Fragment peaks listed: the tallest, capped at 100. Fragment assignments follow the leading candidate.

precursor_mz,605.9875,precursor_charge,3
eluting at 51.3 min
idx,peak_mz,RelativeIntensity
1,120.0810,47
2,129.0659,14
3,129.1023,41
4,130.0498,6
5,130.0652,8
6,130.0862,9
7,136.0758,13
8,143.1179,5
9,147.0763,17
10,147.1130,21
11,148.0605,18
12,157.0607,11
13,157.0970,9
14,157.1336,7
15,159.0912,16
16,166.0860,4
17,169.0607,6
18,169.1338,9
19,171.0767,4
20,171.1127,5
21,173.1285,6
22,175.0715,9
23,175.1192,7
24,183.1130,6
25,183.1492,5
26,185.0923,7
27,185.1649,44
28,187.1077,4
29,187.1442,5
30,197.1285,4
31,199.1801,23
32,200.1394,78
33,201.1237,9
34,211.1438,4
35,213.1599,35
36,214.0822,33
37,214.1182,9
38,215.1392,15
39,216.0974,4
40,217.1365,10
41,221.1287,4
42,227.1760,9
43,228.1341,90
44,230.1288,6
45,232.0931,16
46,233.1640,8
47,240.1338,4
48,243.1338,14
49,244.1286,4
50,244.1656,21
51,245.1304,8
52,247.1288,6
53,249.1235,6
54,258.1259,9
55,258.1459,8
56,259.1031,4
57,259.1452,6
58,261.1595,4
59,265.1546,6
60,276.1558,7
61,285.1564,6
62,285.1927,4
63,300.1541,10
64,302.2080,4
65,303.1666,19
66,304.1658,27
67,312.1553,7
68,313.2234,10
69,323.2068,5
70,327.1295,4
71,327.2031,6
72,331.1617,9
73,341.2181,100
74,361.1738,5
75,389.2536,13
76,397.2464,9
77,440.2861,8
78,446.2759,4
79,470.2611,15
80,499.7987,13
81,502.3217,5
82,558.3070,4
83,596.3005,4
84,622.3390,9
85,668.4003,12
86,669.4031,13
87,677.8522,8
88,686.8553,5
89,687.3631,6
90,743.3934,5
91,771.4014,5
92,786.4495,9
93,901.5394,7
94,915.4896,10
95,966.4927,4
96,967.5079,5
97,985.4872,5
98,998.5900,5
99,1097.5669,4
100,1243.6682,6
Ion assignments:
120.0810: imm(F)
129.1023: y1-H2O
130.0862: y1-NH3
147.0763: a2
147.1130: y1
157.0607: b2-H2O
175.0715: b2
214.0822: b3-H2O
232.0931: b3
258.1459: y2-H2O
276.1558: y2
303.1666: a4
331.1617: b4
502.3217: y4
558.3070: y9++
622.3390: y11++
677.8522: y12-H2O++
686.8553: y12++
687.3631: y12++ isotope
743.3934: y13++
786.4495: y6
915.4896: y7
1243.6682: y11
Candidate sequences:
1. SSGVIEGASIEHFLLEK (99%)
Mods: none
Explained intensity: 25%
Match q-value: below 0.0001
Protein match: Unconventional myosin-VIIb (Myo7b, Q99MZ6)
Position in protein: 223-239
Neutral mass: 1814.941 Da
Peptide ends: one end was not made by the enzyme

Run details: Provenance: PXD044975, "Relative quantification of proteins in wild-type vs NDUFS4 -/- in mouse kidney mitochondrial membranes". Sampled organism(s): Mus musculus. Kidney mitochondrial membranes (20 µg) digested with trypsin in 0.5% deoxycholate for 48 h; deoxycholate removed by ethyl acetate extraction; nano C18 reverse-phase LC, 84 min gradient; Q Exactive Plus, HCD top-10 DDA, label-free. Peptides were produced with trypsin as the protease. Note that fragmentation was by HCD.